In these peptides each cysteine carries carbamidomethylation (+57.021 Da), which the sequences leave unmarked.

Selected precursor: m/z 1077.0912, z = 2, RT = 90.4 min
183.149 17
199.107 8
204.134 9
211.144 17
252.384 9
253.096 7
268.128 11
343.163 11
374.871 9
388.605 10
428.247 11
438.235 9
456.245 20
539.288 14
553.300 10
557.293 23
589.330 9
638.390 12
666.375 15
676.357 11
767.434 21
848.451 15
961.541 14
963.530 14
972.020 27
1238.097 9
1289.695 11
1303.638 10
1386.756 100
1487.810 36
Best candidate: PLPTSGITPGATVLTASGQTVGK (confidence 90%)
Modified residues: none
Molecular formula: C94H161N25O32
Precursor error: -2.8 ppm
Cleavages seen: 10 of 22
Protein: Iron-sulfur cluster assembly factor IBA57, mitochondrial (IBA57, Q5T440)
Residues: 287-309
Peptide ends: one end was not made by the enzyme
Peak labels: 1386.756 = y15, 1487.810 = y16, 972.020 = y21^2+, 557.293 = int. PTSGIT, 767.434 = b8, 456.245 = int. PTSGI, 211.144 = b2, 183.149 = a2, 666.375 = b7, 848.451 = y9, 963.530 = y21-NH3^2+, 961.541 = y10, 638.390 = a7, 676.357 = y7, 343.163 = int. PTSG, 1289.695 = y14, 553.300 = b6, 589.330 = y6, 204.134 = y2, 199.107 = int. PT

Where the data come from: This one is from Homo sapiens. Sample conditions: material: retinal pigment epithelium, organelle-enriched fraction; clinical group: early AMD (Minnesota Grading System stage 2). Proteins were proteolysed with trypsin. Tandem mass spectra were obtained on Orbitrap Fusion Lumos.